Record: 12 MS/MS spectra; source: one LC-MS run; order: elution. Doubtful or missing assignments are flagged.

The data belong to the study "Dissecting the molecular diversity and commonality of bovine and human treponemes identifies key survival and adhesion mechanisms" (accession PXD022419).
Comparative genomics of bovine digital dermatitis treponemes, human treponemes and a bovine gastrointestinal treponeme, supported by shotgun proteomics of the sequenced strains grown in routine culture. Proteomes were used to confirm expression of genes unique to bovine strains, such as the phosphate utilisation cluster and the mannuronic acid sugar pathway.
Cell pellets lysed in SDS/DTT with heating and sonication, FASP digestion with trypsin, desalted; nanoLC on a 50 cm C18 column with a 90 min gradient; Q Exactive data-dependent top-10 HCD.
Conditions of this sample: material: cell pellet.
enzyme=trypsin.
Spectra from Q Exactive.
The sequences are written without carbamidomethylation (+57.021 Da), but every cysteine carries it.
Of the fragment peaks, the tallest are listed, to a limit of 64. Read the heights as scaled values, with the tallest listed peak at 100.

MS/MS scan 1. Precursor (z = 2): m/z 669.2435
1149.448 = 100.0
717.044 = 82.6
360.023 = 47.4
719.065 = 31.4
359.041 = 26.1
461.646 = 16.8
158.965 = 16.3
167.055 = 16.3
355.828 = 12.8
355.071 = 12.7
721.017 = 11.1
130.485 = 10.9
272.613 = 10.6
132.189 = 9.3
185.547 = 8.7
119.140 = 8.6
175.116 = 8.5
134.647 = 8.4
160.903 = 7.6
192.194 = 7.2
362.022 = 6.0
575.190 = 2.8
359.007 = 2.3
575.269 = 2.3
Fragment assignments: none made
Best candidate: not identified
Neutral mass: 1336.472 Da

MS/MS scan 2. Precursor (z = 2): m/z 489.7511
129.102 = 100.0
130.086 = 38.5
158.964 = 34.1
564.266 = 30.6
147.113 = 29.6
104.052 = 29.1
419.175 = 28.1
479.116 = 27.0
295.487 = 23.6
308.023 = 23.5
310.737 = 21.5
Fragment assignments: none made
Best candidate: no peptide assigned
Neutral mass: 977.488 Da

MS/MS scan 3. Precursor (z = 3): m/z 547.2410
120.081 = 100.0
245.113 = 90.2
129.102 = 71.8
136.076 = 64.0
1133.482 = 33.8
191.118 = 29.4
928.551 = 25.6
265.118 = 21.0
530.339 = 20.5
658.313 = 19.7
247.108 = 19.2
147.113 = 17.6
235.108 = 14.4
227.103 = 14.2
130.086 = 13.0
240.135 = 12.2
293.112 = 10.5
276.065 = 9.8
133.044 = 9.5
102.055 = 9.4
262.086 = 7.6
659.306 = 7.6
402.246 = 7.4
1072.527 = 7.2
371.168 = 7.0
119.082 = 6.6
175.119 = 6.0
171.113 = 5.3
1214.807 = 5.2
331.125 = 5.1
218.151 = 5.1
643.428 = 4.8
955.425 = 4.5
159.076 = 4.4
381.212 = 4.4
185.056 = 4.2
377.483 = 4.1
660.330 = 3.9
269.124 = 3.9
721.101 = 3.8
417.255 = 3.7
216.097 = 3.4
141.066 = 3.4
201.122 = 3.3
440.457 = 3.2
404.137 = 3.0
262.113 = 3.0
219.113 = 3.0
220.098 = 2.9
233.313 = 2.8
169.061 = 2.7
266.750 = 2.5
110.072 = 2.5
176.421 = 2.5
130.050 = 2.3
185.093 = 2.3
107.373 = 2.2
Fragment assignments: none made
Best candidate: unknown
Neutral mass: 1638.701 Da

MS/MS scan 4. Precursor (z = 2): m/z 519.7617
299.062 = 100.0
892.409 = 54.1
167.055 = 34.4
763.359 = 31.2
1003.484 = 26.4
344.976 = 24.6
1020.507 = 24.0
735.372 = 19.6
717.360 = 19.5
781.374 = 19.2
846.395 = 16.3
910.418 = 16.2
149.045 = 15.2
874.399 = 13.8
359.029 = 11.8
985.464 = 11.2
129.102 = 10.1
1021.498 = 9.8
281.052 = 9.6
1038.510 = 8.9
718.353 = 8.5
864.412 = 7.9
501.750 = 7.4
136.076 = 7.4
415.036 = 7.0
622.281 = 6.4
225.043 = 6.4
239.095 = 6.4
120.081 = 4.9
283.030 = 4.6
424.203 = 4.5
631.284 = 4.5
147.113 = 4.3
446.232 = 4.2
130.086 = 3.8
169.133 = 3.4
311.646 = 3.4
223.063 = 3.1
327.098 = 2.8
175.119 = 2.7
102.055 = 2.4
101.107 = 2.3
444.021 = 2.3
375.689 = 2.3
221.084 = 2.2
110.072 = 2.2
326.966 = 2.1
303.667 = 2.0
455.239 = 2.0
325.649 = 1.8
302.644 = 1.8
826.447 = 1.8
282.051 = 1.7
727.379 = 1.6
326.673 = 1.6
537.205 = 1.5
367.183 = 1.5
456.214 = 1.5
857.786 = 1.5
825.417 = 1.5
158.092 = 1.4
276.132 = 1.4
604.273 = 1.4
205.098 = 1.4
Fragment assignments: none made
Best candidate: not identified
Neutral mass: 1037.509 Da

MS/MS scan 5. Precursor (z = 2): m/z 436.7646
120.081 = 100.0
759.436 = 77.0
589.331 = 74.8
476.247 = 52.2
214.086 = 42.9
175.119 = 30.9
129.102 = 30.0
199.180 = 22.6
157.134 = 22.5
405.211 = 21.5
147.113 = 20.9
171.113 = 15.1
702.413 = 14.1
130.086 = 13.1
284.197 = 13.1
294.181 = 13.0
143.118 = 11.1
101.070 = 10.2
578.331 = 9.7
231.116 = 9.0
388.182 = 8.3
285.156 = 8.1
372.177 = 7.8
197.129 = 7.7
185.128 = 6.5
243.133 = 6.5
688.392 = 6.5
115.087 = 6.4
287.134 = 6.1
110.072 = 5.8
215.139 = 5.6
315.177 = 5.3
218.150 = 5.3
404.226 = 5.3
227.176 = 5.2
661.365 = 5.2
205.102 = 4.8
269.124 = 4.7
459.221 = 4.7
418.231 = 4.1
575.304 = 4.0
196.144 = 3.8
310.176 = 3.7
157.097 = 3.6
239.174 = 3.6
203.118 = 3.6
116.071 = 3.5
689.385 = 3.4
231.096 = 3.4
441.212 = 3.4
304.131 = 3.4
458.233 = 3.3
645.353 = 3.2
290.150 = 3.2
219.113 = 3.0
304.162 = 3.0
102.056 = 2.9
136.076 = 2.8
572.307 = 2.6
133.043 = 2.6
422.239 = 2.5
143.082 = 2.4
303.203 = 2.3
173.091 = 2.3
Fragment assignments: y1 175.119, y2 304.162, y3 405.211, y4 476.247, y5 589.331, y6 702.413, y7 759.436, b2 171.113, b3 284.197, y2-NH3 287.134, y3-NH3 388.182, y4-H2O 458.233, y4-NH3 459.221, y5-NH3 572.307, a2 143.118, LA-CO internal 157.134, AT internal 173.091, LA internal 185.128, IL-CO internal 199.180, IL internal 227.176, TE internal 231.096, Imm-E 102.056
Best candidate: IGILATER, 0.99
Source protein: Glutamate racemase (murI, A0A0B7GWP5); Location: 116-123; Neutral mass: 871.515 Da

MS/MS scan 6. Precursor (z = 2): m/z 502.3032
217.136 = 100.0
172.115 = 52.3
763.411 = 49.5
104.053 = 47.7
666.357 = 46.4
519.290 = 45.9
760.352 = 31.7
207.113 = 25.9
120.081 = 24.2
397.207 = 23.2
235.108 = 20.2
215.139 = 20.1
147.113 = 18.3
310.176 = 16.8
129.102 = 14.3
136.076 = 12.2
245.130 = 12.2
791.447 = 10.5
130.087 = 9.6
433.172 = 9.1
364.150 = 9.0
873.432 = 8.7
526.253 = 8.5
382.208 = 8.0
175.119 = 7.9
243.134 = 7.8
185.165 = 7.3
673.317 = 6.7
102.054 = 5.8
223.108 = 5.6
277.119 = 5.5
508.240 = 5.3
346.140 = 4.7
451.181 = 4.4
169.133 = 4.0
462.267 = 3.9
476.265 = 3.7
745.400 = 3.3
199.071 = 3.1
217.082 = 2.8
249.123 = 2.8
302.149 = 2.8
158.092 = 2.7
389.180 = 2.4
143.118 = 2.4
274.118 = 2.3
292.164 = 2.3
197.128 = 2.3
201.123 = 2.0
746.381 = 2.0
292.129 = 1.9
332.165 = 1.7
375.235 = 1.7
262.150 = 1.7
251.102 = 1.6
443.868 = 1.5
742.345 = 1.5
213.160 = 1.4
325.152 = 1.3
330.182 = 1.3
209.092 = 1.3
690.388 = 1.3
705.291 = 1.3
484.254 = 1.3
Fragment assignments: y1 175.119, y4 476.265, y7 791.447, b2 213.160, y1-NH3 158.092, a2 185.165, Imm-M 104.053
Best candidate: VLTTIMAVR, 0.35; other, 0.65
Neutral mass: 1002.592 Da
Probable second peptide in the scan: MLSFESYK/2 at m/z 502.74, with y1 147.113, y2 310.176, b3 332.165, y3 397.207, y4 526.253, y5 673.317, y6 760.352, y7 873.432

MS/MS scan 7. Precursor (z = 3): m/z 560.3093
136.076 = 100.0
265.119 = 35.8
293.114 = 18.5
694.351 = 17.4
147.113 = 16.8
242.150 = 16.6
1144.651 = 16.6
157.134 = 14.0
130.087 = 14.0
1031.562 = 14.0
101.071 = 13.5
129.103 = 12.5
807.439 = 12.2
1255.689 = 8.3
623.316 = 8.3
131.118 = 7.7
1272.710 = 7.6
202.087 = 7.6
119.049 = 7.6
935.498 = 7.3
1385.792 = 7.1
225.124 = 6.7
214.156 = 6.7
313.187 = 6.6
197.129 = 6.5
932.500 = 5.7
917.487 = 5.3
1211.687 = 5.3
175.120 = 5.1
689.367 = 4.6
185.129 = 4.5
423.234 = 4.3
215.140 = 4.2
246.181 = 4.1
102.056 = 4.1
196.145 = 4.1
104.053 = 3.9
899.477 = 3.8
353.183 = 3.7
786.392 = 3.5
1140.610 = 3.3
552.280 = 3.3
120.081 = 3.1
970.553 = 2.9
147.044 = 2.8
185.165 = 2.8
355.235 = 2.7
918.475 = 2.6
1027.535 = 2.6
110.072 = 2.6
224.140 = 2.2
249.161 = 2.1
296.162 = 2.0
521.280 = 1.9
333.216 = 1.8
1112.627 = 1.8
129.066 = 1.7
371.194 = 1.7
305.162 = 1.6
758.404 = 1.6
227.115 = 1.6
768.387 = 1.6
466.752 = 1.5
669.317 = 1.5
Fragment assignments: none made
Best candidate: no peptide assigned
Neutral mass: 1677.906 Da
Some peaks fit a peptide that may have been co-isolated: YELQLVSRPAGMSVK/3 at m/z 559.97, with y1 147.113, y2 246.181, b2 293.114, y3 333.216, y7 689.367, y9 932.500, y10 1031.562, y11 1144.651, y12 1272.710, y13 1385.792

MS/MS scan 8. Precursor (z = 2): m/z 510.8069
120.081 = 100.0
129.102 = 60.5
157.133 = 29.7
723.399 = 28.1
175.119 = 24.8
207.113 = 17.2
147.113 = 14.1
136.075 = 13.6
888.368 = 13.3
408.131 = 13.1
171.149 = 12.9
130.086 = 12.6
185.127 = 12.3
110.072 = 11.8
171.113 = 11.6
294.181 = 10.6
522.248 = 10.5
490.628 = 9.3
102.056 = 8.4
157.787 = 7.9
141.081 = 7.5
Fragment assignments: none made
Best candidate: unidentified
Neutral mass: 1019.599 Da

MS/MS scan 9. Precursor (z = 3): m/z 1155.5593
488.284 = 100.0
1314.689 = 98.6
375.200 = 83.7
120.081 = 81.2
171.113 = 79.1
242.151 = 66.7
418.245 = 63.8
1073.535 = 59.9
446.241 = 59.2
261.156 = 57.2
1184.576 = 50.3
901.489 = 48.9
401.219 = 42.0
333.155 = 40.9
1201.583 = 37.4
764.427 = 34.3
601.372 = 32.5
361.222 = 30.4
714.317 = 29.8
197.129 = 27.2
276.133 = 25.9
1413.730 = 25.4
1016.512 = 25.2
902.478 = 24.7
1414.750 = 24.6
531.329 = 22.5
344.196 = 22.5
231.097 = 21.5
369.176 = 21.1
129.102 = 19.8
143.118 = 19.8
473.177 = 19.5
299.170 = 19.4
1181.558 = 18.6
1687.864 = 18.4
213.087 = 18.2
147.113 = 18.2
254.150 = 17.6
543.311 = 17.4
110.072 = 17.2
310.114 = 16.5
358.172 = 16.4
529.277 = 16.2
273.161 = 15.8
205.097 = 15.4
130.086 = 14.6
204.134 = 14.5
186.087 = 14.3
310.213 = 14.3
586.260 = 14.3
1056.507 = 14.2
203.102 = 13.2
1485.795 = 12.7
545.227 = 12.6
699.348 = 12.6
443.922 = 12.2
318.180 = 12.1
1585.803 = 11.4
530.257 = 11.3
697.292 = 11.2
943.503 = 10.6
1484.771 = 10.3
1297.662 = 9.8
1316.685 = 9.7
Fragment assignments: none made
Best candidate: none found
Neutral mass: 3463.656 Da
Some peaks fit a peptide that may have been co-isolated: IGAFGLTEENAGSDAGGTETTAVLQGDHYILNGGK/3 at m/z 1155.23, with y1 147.113, b2 171.113, y2 204.134, b3 242.151, y3 261.156, y4 375.200, b5 446.241, y5 488.284, y7 764.427, y8 901.489, y9 1016.512, y10 1073.535

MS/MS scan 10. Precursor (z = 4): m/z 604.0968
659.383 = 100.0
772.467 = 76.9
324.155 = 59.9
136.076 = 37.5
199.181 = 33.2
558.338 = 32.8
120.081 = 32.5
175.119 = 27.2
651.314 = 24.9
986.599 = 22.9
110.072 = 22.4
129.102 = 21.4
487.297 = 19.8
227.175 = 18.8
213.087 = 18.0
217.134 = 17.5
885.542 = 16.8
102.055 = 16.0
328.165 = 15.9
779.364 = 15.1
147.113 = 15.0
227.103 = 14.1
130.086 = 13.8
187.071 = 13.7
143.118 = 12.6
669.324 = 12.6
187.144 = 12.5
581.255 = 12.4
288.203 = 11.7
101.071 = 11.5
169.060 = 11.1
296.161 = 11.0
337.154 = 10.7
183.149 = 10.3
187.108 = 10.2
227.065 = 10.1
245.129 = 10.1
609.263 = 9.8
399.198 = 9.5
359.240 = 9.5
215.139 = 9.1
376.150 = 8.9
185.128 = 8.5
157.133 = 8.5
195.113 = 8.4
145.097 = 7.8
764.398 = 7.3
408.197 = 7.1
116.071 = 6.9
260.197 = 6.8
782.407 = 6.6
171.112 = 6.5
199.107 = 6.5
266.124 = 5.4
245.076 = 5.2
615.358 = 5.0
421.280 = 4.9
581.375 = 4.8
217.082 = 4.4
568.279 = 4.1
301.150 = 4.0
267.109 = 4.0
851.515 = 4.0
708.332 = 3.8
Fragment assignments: y1 147.113, y2 260.197, y3(2+) 187.144, y5 581.375, y8 851.515, b2 227.175, y1-H2O 129.102, y1-NH3 130.086, a2 199.181, Imm-Q 101.071, Imm-E 102.055, Imm-H 110.072, Imm-Y 136.076
Best candidate: ILAVDVEHQPILAYAAQHALLK, 0.70; other, 0.30
Neutral mass: 2412.358 Da
Probable second peptide in the scan: EGAPPEPFTIITAQAIR/3 at m/z 604.33, with y1 175.119, b2 187.071, y2 288.203, y3 359.240, y4 487.297, y5 558.338, b6 581.255, y6 659.383, y7 772.467, y9 986.599

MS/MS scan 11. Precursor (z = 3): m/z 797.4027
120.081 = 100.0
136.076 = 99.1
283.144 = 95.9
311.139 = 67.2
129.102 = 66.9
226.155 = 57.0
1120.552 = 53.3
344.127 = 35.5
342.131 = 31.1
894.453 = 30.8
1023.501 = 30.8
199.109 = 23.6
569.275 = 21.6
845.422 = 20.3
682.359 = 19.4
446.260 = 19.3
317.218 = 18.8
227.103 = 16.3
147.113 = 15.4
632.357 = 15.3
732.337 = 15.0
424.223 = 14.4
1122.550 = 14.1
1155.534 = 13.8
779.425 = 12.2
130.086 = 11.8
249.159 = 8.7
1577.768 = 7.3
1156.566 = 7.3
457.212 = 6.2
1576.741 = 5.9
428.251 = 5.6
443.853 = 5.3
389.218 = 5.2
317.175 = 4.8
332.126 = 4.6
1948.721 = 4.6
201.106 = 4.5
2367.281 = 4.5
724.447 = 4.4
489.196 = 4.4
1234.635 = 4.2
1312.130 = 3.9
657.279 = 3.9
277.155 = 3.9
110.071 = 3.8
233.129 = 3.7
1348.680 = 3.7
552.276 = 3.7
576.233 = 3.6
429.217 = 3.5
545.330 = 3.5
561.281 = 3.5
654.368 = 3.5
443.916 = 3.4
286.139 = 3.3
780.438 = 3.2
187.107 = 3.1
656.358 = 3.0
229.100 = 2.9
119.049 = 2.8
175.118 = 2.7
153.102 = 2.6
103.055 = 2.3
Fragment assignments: none made
Best candidate: unassigned
Neutral mass: 2389.186 Da
Some peaks fit a peptide that may have been co-isolated: FYIYPKPMDIPEDFSVEGLK/3 at m/z 796.73, with y1 147.113, b2 311.139, y3 317.218, b3 424.223, y4 446.260, y5 545.330, y6 632.357, y7 779.425, y8 894.453, y9 1023.501, y10 1120.552

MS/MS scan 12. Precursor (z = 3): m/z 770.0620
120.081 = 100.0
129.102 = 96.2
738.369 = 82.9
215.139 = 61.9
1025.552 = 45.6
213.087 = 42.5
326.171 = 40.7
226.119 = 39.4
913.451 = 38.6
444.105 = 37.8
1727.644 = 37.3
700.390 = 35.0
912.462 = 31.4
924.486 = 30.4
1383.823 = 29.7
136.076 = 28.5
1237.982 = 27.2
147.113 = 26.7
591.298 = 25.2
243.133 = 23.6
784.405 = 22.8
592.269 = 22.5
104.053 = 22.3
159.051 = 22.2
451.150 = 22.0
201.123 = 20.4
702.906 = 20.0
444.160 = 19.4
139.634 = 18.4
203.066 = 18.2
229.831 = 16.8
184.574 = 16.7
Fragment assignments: y1 147.113, y5 591.298, y6 738.369, b2 243.133, b6 700.390, b8 912.462, b9 1025.552, y1-H2O 129.102, b3-H2O 326.171, a2 215.139, DS internal 203.066, PD internal 213.087, Imm-M 104.053, Imm-F 120.081
Best candidate: IETDKIPDIIMDSVFSDLEK, 0.90
Neutral mass: 2307.164 Da